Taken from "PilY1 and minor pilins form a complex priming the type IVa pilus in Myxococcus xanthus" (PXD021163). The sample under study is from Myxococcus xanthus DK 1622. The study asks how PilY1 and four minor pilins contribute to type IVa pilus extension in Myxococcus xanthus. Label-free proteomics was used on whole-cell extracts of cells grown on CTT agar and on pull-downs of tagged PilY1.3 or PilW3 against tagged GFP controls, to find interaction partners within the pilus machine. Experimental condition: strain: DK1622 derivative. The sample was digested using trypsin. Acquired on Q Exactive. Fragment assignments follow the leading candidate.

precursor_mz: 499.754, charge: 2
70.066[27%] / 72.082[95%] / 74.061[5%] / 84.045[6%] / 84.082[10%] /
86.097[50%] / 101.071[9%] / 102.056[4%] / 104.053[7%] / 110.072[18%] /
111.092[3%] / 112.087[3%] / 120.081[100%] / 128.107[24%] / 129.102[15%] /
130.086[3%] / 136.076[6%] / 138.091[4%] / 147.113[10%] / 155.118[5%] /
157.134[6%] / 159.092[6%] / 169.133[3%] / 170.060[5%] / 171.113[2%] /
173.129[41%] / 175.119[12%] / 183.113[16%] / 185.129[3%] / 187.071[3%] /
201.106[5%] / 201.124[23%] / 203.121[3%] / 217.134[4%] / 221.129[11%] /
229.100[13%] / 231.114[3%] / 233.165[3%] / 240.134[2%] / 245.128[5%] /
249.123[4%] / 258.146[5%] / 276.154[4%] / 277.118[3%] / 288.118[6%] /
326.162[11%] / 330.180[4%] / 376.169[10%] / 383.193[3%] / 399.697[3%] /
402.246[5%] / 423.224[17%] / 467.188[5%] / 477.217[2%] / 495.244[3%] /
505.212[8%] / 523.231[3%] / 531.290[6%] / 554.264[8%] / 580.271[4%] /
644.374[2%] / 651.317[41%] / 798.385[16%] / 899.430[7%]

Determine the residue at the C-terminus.
K = lysine.

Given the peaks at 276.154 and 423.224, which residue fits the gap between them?
Peak-to-peak difference 147.070; matches phenylalanine (F), residue mass 147.068.

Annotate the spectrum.
ion	m/z
y1	147.113
y2	276.154
y3	423.224
y4	554.264
y5	651.317
y5++	326.162
y6	798.385
y6++	399.697
y7	899.430
b2	201.124
y1-H2O	129.102
y1-NH3	130.086
y2-H2O	258.146
b2-H2O	183.113
b3-H2O	330.180
a2	173.129
internal PM-CO	201.106
internal FP-CO	217.134
internal TF-CO	221.129
internal PM	229.100
internal TF-H2O	231.114
internal FP	245.128
internal TF	249.123
internal FE	277.118
internal FPM	376.169
internal TFPM	477.217
internal PMFE	505.212
imm(P)	70.066
imm(V)	72.082
imm(T)	74.061
imm(E-H2O)	84.045
imm(K-NH3)	84.082
imm(E)	102.056
imm(M)	104.053
imm(F)	120.081

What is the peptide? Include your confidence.
VTFPMFEK
Chance of being right: 99%
Likely co-fragmented peptide: HEEAIQFLEGAVR/3 at m/z 500.26, with y1 175.119, y4 402.246, b4 467.188, y5 531.290, b5 580.271, y6 644.374